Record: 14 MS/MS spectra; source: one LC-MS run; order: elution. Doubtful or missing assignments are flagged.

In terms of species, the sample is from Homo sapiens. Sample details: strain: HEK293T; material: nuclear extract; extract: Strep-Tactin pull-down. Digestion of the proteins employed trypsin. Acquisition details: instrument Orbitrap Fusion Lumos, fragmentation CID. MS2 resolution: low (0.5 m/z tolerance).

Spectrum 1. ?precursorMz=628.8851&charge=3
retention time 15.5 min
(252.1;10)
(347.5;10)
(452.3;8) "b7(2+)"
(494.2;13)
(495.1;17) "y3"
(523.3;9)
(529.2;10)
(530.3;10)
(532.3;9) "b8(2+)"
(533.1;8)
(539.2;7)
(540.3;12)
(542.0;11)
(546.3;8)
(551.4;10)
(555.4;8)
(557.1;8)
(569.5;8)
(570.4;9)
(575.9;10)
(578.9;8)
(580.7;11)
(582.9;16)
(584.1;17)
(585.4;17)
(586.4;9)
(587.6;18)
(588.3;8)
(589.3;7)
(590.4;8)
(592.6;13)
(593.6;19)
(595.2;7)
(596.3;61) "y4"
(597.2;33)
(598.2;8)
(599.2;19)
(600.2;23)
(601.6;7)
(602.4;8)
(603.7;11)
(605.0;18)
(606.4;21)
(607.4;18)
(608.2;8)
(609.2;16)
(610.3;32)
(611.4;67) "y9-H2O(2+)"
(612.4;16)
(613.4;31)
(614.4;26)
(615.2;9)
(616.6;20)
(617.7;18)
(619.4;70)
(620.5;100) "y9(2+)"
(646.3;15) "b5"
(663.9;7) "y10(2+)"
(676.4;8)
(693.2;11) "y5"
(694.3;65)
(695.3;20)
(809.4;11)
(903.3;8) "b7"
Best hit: THC[+57.0215]C[+57.0215]SPC[+57.0215]C[+57.0215]Q[+0.9840]PTC[+57.0215]C[+57.0215]R
ID confidence: toss-up, 40%
Alternative assignments: THC[+57.0215]C[+57.0215]SPC[+57.0215]C[+57.0215]QPTC[+57.0215]C[+57.0215]R[+0.9840] (long shot, 35%)
Precursor neutral mass: 1883.633 Da

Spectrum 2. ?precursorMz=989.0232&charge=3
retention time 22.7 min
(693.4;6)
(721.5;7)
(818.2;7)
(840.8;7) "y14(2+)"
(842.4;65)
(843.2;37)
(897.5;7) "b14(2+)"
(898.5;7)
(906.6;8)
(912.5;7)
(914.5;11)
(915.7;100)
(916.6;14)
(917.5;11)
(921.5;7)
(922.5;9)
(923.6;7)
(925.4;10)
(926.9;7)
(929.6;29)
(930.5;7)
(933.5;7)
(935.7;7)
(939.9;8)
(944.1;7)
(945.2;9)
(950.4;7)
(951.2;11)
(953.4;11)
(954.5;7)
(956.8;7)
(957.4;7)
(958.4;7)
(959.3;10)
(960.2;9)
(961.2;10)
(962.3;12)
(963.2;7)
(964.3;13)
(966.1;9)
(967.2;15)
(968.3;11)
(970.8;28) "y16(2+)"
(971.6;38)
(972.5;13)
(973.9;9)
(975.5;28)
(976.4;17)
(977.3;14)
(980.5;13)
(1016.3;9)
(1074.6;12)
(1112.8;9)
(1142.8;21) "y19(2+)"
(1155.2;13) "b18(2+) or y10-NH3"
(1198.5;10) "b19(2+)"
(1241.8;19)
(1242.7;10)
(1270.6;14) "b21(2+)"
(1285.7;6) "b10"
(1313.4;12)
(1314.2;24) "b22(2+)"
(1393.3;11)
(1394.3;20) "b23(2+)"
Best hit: TTC[+57.0215]YRPSC[+57.0215]C[+57.0215]VSTC[+57.0215]C[+57.0215]R[+0.9840]PTC[+57.0215]SSGSC[+57.0215]C[+57.0215]
ID confidence: long shot, 25%
Precursor neutral mass: 2964.048 Da

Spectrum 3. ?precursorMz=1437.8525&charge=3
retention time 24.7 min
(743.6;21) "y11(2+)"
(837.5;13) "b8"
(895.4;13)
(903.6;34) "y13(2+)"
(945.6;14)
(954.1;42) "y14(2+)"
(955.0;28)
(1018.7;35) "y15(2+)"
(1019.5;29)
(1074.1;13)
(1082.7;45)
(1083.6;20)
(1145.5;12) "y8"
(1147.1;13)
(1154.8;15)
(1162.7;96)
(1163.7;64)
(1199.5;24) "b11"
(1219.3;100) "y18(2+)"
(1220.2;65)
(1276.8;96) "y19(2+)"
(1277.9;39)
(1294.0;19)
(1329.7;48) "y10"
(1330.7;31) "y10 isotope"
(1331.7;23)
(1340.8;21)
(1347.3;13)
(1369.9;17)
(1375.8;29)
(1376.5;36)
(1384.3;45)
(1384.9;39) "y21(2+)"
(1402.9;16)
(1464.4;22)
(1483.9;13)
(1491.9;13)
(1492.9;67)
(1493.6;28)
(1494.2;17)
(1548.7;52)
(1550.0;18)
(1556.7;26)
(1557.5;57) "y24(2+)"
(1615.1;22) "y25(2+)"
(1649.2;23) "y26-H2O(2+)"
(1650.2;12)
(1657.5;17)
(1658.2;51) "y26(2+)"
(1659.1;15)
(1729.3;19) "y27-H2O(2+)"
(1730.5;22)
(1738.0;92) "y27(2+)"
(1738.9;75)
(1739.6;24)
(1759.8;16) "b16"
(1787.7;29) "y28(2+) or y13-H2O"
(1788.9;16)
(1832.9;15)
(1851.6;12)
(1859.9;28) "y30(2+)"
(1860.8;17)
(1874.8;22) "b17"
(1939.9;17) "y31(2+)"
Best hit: VSSC[+57.0215]C[+57.0215]GSVC[+57.0215]SDQGC[+57.0215]SQDLC[+57.0215]Q[+0.9840]ETC[+57.0215]C[+57.0215]RPSC[+57.0215]C[+57.0215]QTTC[+57.0215]C[+57.0215]R
ID confidence: toss-up, 55%
Alternative assignments: VSSC[+57.0215]C[+57.0215]GSVC[+57.0215]SDQGC[+57.0215]SQDLC[+57.0215]QETC[+57.0215]C[+57.0215]RPSC[+57.0215]C[+57.0215]Q[+0.9840]TTC[+57.0215]C[+57.0215]R (long shot, 15%); VSSC[+57.0215]C[+57.0215]GSVC[+57.0215]SDQ[+0.9840]GC[+57.0215]SQDLC[+57.0215]QETC[+57.0215]C[+57.0215]RPSC[+57.0215]C[+57.0215]QTTC[+57.0215]C[+57.0215]R (long shot, 10%); VSSC[+57.0215]C[+57.0215]GSVC[+57.0215]SDQGC[+57.0215]SQ[+0.9840]DLC[+57.0215]QETC[+57.0215]C[+57.0215]RPSC[+57.0215]C[+57.0215]QTTC[+57.0215]C[+57.0215]R (long shot, 10%)
Protein: Keratin-associated protein 4-7 (KRTAP4-7, Q9BYR0)
Precursor neutral mass: 4310.536 Da

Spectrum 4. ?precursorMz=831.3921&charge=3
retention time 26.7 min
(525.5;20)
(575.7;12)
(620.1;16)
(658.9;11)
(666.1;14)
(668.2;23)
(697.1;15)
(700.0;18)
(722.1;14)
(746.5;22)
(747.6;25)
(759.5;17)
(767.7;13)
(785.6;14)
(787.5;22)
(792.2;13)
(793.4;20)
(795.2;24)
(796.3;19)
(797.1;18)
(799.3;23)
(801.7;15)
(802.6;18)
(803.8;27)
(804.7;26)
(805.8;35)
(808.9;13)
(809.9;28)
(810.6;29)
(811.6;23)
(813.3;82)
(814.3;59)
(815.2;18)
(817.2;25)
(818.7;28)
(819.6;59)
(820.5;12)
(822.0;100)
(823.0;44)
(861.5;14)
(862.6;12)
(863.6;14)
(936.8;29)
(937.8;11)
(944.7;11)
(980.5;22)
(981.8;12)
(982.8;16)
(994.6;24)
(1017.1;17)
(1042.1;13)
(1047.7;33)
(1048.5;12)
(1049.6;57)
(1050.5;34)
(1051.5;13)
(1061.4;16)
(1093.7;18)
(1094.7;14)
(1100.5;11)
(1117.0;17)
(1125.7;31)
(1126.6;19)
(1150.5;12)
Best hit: no peptide assigned
Precursor neutral mass: 2491.154 Da

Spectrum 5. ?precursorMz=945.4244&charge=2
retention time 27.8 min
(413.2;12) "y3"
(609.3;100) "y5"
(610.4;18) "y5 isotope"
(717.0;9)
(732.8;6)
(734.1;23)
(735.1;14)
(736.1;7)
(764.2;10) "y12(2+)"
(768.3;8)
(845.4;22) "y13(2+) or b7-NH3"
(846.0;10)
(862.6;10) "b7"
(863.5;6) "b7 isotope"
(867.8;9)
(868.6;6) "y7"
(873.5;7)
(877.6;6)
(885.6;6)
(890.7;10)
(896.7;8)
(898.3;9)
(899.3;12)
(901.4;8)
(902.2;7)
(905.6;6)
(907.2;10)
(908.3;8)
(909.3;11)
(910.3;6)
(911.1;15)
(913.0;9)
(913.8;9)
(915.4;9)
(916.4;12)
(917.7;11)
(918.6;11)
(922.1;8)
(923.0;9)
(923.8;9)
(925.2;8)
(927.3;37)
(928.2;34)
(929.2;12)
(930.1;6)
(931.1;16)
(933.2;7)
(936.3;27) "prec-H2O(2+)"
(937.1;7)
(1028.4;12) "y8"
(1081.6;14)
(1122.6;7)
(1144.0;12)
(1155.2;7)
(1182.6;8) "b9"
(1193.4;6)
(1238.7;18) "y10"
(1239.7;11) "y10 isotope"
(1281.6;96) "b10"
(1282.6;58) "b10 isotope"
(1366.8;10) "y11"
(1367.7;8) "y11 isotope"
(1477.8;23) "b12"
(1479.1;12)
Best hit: TVYC[+57.0215]KPIC[+57.0215]C[+57.0215]VPVC[+47.9847]SR
ID confidence: very likely, 85%
Mods: carbamidomethylation on C4, carbamidomethylation on C8, carbamidomethylation on C9 and trioxidation on C13
Protein: Keratin-associated protein 10-11 (KRTAP10-11, P60412)
Precursor neutral mass: 1888.834 Da

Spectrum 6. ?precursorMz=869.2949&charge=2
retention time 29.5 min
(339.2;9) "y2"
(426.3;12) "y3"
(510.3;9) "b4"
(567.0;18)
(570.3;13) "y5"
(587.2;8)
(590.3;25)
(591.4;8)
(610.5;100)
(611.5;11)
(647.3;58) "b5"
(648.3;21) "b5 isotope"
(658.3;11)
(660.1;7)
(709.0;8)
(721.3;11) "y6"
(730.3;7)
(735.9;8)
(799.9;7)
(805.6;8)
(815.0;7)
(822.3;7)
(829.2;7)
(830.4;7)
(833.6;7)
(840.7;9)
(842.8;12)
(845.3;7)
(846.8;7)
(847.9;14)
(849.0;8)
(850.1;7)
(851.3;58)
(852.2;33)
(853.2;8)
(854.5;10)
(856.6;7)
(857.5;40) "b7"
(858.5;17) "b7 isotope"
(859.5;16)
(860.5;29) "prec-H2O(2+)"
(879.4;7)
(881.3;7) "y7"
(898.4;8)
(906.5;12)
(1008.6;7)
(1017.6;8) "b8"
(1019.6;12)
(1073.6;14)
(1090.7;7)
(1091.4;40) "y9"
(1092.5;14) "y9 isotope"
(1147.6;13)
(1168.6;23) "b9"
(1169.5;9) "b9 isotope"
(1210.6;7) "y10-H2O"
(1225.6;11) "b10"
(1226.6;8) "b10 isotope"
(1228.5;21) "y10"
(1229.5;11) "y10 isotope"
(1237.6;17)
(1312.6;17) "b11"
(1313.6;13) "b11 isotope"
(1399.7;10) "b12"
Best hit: TTC[+57.0215]FHPIC[+57.0215]C[+47.9847]GSSC[+57.0215]C[+57.0215]
ID confidence: very likely, 90%
Mods: carbamidomethylation on C3, carbamidomethylation on C8, trioxidation on C9, carbamidomethylation on C13 and carbamidomethylation on C14
Protein: Keratin-associated protein 4-3 (KRTAP4-3, Q9BYR4)
Precursor neutral mass: 1736.575 Da

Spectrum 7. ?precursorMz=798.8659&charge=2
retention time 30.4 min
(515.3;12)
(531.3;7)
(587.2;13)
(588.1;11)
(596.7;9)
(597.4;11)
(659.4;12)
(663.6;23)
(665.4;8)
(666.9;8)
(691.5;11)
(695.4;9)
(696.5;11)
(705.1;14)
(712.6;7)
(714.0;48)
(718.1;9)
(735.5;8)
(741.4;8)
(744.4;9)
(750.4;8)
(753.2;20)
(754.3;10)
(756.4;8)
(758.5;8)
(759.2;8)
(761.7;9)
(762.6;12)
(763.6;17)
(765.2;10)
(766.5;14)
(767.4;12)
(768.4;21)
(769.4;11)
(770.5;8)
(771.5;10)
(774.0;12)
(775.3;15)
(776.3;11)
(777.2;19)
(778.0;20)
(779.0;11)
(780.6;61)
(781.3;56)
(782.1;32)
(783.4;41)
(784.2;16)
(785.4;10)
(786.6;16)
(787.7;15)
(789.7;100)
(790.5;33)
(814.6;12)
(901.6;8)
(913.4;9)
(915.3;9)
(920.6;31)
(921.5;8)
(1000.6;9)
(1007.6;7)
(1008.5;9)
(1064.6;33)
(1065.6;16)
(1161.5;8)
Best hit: no reliable match
Precursor neutral mass: 1595.717 Da

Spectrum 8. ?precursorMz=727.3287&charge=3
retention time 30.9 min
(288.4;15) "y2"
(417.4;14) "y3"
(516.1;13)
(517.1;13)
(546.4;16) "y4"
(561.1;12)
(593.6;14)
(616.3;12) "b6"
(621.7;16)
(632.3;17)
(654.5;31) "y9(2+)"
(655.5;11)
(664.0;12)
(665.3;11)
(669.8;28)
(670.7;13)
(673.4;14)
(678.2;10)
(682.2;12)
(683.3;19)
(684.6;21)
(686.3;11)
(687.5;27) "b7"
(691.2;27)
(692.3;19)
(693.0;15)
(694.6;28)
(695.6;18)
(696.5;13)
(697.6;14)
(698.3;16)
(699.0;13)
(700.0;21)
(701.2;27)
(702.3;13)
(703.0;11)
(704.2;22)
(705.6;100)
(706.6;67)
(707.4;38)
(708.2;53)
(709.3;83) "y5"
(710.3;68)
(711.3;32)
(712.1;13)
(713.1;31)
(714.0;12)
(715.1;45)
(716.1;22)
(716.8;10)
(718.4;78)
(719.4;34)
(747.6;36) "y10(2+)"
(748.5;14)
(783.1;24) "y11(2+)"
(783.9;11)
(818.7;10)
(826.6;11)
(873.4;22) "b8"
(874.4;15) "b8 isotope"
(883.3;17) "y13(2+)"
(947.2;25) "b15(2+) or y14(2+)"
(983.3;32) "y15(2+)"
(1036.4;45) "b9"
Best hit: SKAEAEAWYQC[+47.9847]RYEELR
ID confidence: very likely, 85%
Mods: trioxidation on C11
Protein: Keratin, type II cuticular Hb2 (KRT82, Q9NSB4)
Precursor neutral mass: 2178.964 Da

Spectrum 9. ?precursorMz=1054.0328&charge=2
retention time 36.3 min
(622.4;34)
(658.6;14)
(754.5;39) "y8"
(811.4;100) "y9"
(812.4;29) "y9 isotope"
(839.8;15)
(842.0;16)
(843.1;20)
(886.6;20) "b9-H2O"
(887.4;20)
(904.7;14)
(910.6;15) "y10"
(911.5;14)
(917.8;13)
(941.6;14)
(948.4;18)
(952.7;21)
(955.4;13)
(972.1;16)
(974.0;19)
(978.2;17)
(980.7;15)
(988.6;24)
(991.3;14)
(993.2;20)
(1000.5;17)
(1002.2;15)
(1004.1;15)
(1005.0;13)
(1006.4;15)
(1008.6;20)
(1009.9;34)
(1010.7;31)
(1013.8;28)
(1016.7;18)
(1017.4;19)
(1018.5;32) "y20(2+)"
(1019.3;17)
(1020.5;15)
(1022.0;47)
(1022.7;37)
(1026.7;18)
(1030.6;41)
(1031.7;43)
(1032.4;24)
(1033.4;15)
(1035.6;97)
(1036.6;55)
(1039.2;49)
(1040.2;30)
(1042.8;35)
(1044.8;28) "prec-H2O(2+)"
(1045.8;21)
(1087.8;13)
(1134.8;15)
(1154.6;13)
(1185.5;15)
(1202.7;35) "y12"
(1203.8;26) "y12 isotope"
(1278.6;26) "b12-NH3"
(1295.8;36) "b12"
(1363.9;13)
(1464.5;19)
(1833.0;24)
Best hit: AGNLTNAYVYEVGPGPGGITR as its M+1 isotope
ID confidence: likely, 65%
Precursor neutral mass: 2106.051 Da (M+1 peak)

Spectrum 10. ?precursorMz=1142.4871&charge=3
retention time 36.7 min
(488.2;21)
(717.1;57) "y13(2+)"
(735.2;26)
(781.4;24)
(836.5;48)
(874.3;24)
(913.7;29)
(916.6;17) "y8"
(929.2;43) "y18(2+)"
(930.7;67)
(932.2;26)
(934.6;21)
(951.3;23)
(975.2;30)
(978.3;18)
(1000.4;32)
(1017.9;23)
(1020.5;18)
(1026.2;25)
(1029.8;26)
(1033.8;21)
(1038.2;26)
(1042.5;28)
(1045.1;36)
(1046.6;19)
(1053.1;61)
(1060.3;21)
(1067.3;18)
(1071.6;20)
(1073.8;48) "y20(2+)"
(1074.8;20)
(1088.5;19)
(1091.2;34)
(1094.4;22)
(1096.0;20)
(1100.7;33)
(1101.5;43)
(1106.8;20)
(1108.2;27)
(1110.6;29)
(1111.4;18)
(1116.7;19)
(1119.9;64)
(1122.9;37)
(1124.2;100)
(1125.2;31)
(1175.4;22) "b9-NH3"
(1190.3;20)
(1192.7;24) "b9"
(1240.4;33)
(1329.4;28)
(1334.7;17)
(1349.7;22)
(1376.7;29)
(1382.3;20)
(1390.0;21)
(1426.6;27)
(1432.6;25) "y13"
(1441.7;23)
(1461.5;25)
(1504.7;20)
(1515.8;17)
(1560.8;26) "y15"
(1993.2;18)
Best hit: M[+15.9949]WQLVTC[+57.0215]QESC[+57.0215]QPSIGAPSGC[+57.0215]DPASC[+57.0215]QPTR as its M+1 isotope
ID confidence: toss-up, 55%
Precursor neutral mass: 3424.439 Da (M+1 peak)

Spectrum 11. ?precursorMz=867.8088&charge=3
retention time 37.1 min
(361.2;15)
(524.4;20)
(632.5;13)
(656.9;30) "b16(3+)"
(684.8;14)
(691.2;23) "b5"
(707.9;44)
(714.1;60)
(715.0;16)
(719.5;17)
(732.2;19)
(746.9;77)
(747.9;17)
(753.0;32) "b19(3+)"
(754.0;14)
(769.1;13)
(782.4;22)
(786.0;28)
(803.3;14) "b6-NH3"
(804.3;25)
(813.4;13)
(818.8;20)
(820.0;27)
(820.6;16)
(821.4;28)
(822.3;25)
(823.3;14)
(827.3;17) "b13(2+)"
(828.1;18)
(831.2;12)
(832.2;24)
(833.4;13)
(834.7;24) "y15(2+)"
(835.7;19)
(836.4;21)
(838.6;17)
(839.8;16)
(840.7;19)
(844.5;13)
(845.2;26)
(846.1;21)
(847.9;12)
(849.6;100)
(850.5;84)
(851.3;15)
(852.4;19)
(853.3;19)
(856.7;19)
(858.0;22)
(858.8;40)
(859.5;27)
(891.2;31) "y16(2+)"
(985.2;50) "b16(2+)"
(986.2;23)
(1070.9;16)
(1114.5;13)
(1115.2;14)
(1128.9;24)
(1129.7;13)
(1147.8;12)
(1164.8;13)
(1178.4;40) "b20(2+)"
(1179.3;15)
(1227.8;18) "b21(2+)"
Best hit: RLYEEEIRVLQSHISDTSVVVK as its M+1 isotope
ID confidence: likely, 65%
Precursor neutral mass: 2600.405 Da (M+1 peak)

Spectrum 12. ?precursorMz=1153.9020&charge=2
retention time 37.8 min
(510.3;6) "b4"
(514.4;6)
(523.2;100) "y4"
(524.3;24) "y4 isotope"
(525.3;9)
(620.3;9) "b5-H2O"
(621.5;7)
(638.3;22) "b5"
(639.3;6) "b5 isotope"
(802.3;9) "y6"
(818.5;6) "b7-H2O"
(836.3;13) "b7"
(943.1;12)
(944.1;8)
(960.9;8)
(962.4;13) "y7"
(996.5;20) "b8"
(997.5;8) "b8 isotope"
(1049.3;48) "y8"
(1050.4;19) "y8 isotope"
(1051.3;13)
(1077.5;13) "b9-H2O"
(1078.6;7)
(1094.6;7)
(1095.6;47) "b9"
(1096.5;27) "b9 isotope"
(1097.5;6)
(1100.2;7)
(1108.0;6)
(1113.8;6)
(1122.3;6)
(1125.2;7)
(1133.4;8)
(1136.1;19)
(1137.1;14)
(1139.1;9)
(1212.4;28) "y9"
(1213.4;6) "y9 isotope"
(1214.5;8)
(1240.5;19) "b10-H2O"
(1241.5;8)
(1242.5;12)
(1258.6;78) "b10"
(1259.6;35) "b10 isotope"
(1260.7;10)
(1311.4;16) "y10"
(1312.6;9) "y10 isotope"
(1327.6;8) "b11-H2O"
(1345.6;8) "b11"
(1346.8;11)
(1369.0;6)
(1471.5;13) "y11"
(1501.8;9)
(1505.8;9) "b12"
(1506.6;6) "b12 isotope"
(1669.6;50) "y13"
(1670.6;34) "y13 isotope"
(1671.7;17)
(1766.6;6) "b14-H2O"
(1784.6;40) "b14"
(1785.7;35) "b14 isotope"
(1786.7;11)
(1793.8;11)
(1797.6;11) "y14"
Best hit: TTC[+57.0215]FQPTC[+57.0215]VYSC[+57.0215]C[+47.9847]QPSC[+57.0215]C[+57.0215]
ID confidence: very likely, 90%
Mods: carbamidomethylation on C3, carbamidomethylation on C8, carbamidomethylation on C12, trioxidation on C13, carbamidomethylation on C17 and carbamidomethylation on C18
Protein: Keratin-associated protein 9-3 (KRTAP9-3, Q9BYQ3)
Precursor neutral mass: 2305.789 Da

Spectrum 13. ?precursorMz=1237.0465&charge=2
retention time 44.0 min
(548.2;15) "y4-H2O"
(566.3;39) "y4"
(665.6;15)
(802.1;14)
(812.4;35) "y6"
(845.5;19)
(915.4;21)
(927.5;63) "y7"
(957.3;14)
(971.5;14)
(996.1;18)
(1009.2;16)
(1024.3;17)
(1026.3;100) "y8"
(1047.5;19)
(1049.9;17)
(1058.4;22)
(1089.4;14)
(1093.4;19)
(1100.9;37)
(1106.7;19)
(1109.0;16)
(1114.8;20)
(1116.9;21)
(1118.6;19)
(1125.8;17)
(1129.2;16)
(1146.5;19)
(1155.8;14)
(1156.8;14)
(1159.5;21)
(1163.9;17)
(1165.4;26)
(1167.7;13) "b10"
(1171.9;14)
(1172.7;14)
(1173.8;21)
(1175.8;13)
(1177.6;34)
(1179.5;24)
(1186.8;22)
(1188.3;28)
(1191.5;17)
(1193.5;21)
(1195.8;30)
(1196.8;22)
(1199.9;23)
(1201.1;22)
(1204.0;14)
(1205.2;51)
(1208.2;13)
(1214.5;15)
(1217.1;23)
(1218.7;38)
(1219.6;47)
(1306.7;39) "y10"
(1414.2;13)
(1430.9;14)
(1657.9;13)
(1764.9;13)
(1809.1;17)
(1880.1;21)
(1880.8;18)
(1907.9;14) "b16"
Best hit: FM[+15.9949]SVLDTNKDC[+47.9847]EVDFVEYVR
ID confidence: very likely, 90%
Mods: oxidation on M2 and trioxidation on C11
Protein: Protein S100-A3 (S100A3, P33764)
Precursor neutral mass: 2472.078 Da

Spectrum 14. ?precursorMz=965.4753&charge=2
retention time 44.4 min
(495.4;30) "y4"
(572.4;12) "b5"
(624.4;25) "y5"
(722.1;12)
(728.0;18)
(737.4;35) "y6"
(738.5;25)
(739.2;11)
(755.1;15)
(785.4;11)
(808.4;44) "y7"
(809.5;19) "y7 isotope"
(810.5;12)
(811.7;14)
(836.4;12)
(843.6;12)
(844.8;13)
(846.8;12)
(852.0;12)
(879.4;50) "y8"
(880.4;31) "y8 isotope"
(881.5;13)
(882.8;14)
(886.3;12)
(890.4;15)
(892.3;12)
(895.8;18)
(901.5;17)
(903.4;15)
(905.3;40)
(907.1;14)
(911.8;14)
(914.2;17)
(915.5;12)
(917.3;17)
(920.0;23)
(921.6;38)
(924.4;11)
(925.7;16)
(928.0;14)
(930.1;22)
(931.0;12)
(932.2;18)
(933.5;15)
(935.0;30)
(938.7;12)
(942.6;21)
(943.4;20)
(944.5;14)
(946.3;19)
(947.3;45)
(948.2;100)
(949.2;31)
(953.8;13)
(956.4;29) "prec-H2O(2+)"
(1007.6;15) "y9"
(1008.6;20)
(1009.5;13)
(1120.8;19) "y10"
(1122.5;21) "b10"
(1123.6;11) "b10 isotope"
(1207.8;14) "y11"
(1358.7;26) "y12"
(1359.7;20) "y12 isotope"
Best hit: LESELC[+47.9847]SLQAALEGYKK
ID confidence: very likely, 90%
Mods: trioxidation on C6
Protein: Keratin, type II cuticular Hb2 (KRT82, Q9NSB4)
Precursor neutral mass: 1928.936 Da